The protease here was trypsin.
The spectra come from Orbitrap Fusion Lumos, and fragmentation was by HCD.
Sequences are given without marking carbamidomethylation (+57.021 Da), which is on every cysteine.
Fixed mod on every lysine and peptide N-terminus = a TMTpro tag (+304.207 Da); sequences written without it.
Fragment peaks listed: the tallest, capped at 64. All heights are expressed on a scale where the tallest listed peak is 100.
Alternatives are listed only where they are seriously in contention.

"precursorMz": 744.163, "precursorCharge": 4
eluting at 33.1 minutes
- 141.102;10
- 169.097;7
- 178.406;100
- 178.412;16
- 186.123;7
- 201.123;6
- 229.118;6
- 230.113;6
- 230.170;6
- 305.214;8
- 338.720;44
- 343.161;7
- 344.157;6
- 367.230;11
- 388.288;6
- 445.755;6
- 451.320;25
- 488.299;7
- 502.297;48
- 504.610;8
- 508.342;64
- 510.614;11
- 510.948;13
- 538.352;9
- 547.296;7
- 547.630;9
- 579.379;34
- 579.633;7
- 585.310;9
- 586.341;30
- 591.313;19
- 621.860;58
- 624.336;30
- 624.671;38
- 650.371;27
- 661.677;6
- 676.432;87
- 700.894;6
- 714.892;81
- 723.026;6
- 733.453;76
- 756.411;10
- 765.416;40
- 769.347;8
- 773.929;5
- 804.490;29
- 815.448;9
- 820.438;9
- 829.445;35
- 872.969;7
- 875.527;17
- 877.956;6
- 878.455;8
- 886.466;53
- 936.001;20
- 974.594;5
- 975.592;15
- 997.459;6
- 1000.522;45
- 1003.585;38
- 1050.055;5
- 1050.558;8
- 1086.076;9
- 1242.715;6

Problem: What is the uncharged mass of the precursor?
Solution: (m/z − 1.00728) × 4 = 2972.623 Da.

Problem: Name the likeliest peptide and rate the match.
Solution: RVENSIPAAGETQNVEVAAGPAGK
Confidence: 99%

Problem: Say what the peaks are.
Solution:
141.10,internal PA-CO
169.10,internal PA
201.12,internal SI
229.12,internal VE
230.11,internal TQ
305.21,intact tag
338.72,y(4)^2
343.16,internal VEN
344.16,internal TQN
367.23,y(5)^2
445.76,b(5)^2
451.32,y(1)
502.30,b(6)^2
508.34,y(2)
579.38,y(3)
586.34,b(8)^2
621.86,b(9)^2
650.37,b(10)^2
676.43,y(4)
714.89,b(11)^2
733.45,y(5)
756.41,b(12)-H2O^2
765.42,b(12)^2
804.49,y(6)
820.44,b(13)-H2O^2
829.45,b(13)^2
875.53,y(7)
877.96,b(14)-NH3^2
878.46,b(14)-NH3^2 M+1
886.47,b(14)^2
936.00,b(15)^2
974.59,y(8)
975.59,a(6)
1000.52,b(16)^2
1003.59,b(6)
1050.06,b(17)^2
1050.56,b(17)^2 M+1
1086.08,y(20)^2
1242.72,b(9)

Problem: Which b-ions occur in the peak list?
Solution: b5, b6, b8, b9, b10, b11, b12, b13, b14, b15, b16 and b17.

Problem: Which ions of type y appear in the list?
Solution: y1, y2, y3, y4, y5, y6, y7, y8 and y20.

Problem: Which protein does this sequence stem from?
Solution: Spliceosome associated factor 3, U4/U6 recycling protein (SART3, Q15020), residues 646 to 669.

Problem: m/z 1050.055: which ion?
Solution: Peak at m/z 1050.055, assigned b(17)^2: the first 17 residues (RVENSIPAAGETQNVEV), charge 2+.